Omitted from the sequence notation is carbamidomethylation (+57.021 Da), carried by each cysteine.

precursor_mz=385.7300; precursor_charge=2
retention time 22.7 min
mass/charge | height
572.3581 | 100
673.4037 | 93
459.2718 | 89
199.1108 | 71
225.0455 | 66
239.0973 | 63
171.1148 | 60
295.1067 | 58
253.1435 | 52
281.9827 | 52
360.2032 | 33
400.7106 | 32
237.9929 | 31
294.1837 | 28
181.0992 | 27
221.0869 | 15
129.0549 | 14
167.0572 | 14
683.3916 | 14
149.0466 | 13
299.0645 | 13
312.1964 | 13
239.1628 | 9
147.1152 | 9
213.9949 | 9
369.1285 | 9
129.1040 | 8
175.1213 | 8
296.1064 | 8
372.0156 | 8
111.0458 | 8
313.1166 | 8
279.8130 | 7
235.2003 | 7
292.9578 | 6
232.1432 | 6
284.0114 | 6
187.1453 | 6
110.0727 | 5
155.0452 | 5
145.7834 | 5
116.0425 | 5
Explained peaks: 171.11 -> a2, 175.12 -> y1, 181.10 -> b2-H2O, 199.11 -> b2, 232.14 -> y2, 294.18 -> b3-H2O, 312.20 -> b3, 360.20 -> y3, 459.27 -> y4, 572.36 -> y5, 673.40 -> y6
Possible sequences: {"PTIVQGR": 0.99}
Mods: none
Chemical formula: C33H59N11O10
Calculated mass: 769.4446 Da
Precursor mass error: +1.0 ppm
Share of listed intensity explained: 48%
Bonds covered: 6 of 6
Species: Homo sapiens
Neutral mass: 769.445 Da
Order not fixed by the main ion series: none

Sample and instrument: Species: Homo sapiens. How were the ions fragmented? By HCD.